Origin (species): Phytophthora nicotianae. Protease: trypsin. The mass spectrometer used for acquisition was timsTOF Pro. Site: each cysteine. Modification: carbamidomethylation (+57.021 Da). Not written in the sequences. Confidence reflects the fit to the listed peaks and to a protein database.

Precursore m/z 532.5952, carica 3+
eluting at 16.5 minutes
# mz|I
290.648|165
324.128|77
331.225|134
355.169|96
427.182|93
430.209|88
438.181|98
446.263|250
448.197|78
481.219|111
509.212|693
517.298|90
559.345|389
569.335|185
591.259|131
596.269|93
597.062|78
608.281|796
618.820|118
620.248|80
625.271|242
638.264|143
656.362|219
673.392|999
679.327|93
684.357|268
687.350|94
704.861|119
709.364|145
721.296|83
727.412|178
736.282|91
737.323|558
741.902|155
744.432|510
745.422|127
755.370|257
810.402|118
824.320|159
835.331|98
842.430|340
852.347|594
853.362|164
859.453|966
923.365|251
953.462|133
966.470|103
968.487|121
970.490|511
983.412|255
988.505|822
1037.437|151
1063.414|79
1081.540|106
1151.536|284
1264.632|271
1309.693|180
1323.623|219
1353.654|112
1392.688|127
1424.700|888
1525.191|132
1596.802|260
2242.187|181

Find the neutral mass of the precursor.
By the relation M = (m/z − 1.00728) × 3, M is 1594.764 Da.

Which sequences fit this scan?
#1 GEHNAVEDANLDLAK	0.99

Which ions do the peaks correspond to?
y4 = 446.263; y5 +L = 559.345; y6 +N = 673.392; y7 +A = 744.432; y8 +D = 859.453; y9 +E = 988.505; b3 +GEH = 324.128; b4 +N = 438.181; b5 +A = 509.212; b6 +V = 608.281; b7 +E = 737.323; b8 +D = 852.347; b10 +AN = 1037.437; y6-NH3 = 656.362; y7-NH3 = 727.412; y8-NH3 = 842.430; y9-H2O = 970.490; y13-NH3 = 1392.688; b6-NH3 = 591.259; b8-NH3 = 835.331; a5 = 481.219

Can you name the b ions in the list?
b3, b4, b5, b6, b7, b8 and b10.

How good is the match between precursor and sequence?
m/z calculated: 532.5935. Resulting error: +3.2 ppm.

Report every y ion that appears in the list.
y4, y5, y6, y7, y8 and y9.